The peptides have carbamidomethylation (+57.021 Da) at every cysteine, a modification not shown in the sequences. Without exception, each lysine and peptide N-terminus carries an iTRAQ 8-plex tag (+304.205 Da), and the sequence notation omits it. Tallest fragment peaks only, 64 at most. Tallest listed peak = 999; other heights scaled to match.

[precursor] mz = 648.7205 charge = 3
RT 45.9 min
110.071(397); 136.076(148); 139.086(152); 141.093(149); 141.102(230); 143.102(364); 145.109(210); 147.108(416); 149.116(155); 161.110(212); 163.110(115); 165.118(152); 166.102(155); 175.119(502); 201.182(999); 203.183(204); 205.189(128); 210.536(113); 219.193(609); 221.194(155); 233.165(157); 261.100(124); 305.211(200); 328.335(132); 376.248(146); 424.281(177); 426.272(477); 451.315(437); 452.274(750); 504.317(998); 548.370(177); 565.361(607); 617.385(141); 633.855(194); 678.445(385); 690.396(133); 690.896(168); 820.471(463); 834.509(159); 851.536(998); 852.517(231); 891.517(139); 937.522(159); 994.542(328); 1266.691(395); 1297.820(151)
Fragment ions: 175.119 -> y1 +R; 851.536 -> y4 +PFK; 426.272 -> y4^2; 504.317 -> y6^2 +GV; 1266.691 -> y9 +GSD; 633.855 -> y9^2; 690.396 -> y10^2 +I; 452.274 -> b1 +F; 565.361 -> b2 +L; 678.445 -> b3 +I; 937.522 -> b6 +GSD; 994.542 -> b7 +G; 834.509 -> y4-17; 424.281 -> a1; 305.211 -> whole tag; 690.896 -> y10^2+i
Best candidate: FLIGSDGVPFKR, confident, 99%
Chemical formula: C77[13C]14H146N22[15N]2O22
Theoretical neutral mass: 1943.1454 Da
Error: -2.9 ppm
Matched intensity: 47%
Bonds covered: 7 of 11
From protein: Glutathione peroxidase 1 (A0A1X8VCH5)
Position in protein: 87-98
Stretches of unproven order: G4-D6, P9-K11

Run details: The digest was prepared with trypsin. Which instrument? Q Exactive.